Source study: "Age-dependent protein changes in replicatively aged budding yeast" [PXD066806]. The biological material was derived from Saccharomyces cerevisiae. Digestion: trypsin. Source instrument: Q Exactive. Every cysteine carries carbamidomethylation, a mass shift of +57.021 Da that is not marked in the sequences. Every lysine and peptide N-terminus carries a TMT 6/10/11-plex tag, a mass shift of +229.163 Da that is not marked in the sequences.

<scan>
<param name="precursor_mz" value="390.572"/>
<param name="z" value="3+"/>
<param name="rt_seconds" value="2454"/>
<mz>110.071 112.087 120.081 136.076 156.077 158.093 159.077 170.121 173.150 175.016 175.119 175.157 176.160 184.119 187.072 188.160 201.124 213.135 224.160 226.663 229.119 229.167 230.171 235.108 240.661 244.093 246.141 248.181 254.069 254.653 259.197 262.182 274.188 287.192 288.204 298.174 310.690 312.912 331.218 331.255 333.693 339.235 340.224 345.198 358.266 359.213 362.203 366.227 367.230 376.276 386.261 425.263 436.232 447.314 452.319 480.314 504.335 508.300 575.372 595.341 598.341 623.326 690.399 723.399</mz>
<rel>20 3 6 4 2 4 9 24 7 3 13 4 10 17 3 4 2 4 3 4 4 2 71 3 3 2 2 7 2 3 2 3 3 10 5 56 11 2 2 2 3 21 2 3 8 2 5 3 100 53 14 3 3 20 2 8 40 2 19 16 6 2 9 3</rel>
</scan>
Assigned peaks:
- y1 +K, 376.276
- y2 +A, 447.314
- y2^2, 224.160
- y3 +G, 504.335
- y4 +A, 575.372
- y5 +D, 690.399
- b1 +H, 367.230
- b1^2, 184.119
- b2 +I, 480.314
- b2^2, 240.661
- b3 +D, 595.341
- b3^2, 298.174
- b4^2 +A, 333.693
- b5 +G, 723.399
- b5^2, 362.203
- y1-H2O, 358.266
- a1, 339.235
- a2, 452.319
- internal-DA-CO, 159.077
- internal-DA, 187.072
- internal-ID-CO, 201.124
- internal-ID, 229.119
- internal-DAG, 244.093
- imm. H, 110.071
- cleaved tag, 230.171
Ranking:
1. HIDAGAK (99%)
Modifications: only the fixed ones; Molecular formula: C46[13C]8H90N12[15N]2O14; Calculated mass: 1168.6970 Da; Share of listed intensity explained: 72%; Cleavages seen: 6 of 6; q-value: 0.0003